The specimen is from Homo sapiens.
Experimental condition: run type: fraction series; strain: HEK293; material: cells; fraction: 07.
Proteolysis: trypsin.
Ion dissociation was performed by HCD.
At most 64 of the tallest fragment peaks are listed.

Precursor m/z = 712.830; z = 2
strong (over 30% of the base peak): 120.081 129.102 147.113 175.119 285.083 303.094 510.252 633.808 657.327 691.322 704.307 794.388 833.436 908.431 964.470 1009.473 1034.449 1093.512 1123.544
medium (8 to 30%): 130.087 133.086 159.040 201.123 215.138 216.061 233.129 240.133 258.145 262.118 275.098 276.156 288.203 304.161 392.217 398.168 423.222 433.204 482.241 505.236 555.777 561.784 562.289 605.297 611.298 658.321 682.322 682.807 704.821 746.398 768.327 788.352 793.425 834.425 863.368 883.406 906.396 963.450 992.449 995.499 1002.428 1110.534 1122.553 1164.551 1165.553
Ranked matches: {"[+43.0058]-N[+0.9840]GSLTNHFSFEK": "very strong"}
Modifications: carbamylation on the N-terminus and deamidation on N1; Theoretical neutral mass: 1423.6368 Da; Backbone bonds with an ion: 11 of 11; Protein: Trifunctional purine biosynthetic protein adenosine-3 (GART, P22102); Protein's organism: Homo sapiens
Explained peaks: immonium F 120.081, y1-H2O 129.102, y1-NH3 130.087, y1 147.113, b1 159.040, internal SL 201.123, internal LT 215.138, b2 216.061, y2-H2O 258.145, a3 275.098, y2 276.156, b3-H2O 285.083, b3 303.094, b4-H2O 398.168, y3 423.222, y8 2+ 505.236, y4 510.252, y9 2+ 561.784, y10 2+ 605.297, y11 2+ 633.808, y5 657.327, prec-NH3 2+ 704.307, b7 768.327, y6 794.388, y7 908.431, y8-NH3 992.449, b9 1002.428, y8 1009.473, y9 1122.553